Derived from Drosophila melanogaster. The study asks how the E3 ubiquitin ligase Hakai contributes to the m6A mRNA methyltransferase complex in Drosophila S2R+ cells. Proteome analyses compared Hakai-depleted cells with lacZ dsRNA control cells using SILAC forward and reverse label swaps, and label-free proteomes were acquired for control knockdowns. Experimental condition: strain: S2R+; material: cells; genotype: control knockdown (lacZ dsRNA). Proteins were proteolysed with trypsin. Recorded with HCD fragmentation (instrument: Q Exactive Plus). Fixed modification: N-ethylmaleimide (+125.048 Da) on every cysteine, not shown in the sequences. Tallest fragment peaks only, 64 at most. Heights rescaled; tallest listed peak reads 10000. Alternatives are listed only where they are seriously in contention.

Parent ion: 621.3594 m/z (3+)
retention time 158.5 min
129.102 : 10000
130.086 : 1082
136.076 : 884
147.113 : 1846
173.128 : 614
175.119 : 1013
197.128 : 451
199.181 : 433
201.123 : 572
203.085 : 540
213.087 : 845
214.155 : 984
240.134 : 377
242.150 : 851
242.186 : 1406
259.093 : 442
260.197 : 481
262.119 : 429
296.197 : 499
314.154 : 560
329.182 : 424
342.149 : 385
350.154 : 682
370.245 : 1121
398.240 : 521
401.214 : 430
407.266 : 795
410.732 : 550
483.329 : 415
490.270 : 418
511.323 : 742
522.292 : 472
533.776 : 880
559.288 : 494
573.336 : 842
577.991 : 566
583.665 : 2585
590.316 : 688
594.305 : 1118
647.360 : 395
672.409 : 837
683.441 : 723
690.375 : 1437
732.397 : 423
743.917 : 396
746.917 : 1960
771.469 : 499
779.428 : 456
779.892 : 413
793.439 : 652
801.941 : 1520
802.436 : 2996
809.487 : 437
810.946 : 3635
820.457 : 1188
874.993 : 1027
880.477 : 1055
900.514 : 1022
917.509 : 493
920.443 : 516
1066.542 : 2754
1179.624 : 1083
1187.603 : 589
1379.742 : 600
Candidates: {"IKQLSLLGETEKDFLK": 0.99}
Precursor error: +0.2 ppm | Explained intensity: 68% | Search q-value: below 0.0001
What each peak is: 129.102 = y(1)-H2O; 810.946 = y(14) 2+; 802.436 = y(14)-NH3 2+; 1066.542 = y(9); 583.665 = y(15) 3+; 746.917 = y(13) 2+; 147.113 = y(1); 801.941 = b(14) 2+; 690.375 = y(12) 2+; 242.186 = b(2); 370.245 = b(3); 1179.624 = y(10); 130.086 = y(1)-NH3; 880.477 = y(7); 874.993 = y(15) 2+; 214.155 = internal-QL-CO; 533.776 = y(9) 2+; 242.150 = internal-QL; 407.266 = y(3); 683.441 = b(6); 590.316 = y(10) 2+; 173.128 = internal-LS-CO; 1379.742 = y(12); 201.123 = internal-LS; 260.197 = y(2); 522.292 = y(4); 779.428 = y(6); 329.182 = internal-QLS; 483.329 = b(4)